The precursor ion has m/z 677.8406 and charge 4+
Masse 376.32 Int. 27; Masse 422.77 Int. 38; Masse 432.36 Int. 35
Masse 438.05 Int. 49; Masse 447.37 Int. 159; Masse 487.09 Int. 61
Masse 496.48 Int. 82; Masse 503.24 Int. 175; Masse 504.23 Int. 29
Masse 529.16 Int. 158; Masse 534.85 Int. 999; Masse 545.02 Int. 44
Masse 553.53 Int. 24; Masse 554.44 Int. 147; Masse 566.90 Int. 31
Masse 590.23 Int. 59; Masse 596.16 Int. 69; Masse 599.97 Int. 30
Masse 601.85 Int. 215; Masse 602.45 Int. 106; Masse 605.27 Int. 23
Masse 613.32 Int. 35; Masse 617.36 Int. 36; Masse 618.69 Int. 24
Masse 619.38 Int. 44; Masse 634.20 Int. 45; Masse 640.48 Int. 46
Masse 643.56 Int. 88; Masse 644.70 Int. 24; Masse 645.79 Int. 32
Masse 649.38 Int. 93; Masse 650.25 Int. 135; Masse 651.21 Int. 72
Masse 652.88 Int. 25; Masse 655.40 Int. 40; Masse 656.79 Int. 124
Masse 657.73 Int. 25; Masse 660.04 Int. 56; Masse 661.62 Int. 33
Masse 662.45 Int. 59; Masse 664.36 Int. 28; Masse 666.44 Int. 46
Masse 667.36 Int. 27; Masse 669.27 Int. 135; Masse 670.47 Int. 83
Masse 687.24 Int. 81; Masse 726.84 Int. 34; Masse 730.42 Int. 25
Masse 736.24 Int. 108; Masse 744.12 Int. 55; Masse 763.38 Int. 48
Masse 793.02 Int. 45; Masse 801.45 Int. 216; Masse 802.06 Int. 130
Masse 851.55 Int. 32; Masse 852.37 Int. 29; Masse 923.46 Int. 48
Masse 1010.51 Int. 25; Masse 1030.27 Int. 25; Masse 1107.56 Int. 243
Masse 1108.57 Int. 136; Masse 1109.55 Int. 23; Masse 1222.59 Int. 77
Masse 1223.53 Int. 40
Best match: (tmt)-GK(tmt)EAPFNHFDPSC(cam)LFPAC(cam)R, 99%
Modifications: a TMT 6/10/11-plex tag on the N-terminus, a TMT 6/10/11-plex tag on K2, carbamidomethylation on C13 and carbamidomethylation on C18
Error: -2.7 ppm
Share of listed intensity explained: 57%
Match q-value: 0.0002
Species: Rattus norvegicus
Peak labels:
- b10^3+, 534.85
- y9, 1107.56
- b10^2+, 801.45
- b7^2+, 601.85
- y4, 503.24
- y9^2+, 554.44
- y9 isotope, 1108.57
- y5, 650.25
- b15^3+, 736.24
- b13^3+, 649.38
- b9^3+, 496.48
- b14^3+, 687.24
- y10, 1222.59
- y5 isotope, 651.21
- b9^2+, 744.12
- y6, 763.38
- y7, 923.46
- y10 isotope, 1223.53
- y4 isotope, 504.23
- y8, 1010.51
- b14^2+, 1030.27

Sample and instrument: Sample source (organism): Rattus norvegicus. Recorded for this sample: strain: Han Wistar (RjHan:WI); time: 12 weeks on diet; diet: CDAA and CSAA animals mixed in one TMT plex. Proteins were digested with trypsin. Acquisition details: instrument Orbitrap Fusion Lumos, fragmentation CID. Fragment masses are of low resolution, good to about 0.5 m/z.